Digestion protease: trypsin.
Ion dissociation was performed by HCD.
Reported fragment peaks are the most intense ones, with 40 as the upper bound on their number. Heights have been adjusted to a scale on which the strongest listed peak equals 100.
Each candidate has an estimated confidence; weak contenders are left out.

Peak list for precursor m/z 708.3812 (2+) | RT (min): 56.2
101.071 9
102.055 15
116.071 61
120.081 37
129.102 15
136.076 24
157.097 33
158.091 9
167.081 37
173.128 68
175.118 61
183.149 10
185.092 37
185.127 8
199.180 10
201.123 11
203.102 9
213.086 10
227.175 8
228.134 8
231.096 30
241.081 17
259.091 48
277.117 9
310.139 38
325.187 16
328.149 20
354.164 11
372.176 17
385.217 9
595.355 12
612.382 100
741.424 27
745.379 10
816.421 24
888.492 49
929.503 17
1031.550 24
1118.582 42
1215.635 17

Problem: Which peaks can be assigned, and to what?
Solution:
102.06	E immonium
120.08	F immonium
157.10	int PS-CO
158.09	y1-NH3
167.08	int PS-H2O
173.13	a2
175.12	y1
185.09	int PS
201.12	b2
203.10	int SE(me)-CO
213.09	int SE(me)-H2O
228.13	int IN
231.10	int SE(me)
277.12	int FE
310.14	int PSE(me)-H2O
325.19	int PIN
328.15	int PSE(me)
385.22	y3-NH3
595.36	y5-NH3
612.38	y5
741.42	y6
888.49	y7
1031.55	y8
1118.58	y9
1215.64	y10

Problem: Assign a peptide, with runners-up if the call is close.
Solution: SLPSE(me)FEPINLR
Probability correct: 0.90

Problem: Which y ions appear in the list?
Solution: y1, y5, y6, y7, y8, y9 and y10.

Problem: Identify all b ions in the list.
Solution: b2.

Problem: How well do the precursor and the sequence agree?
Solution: That is an error of +1.6 ppm, since the calculated m/z is 708.3801.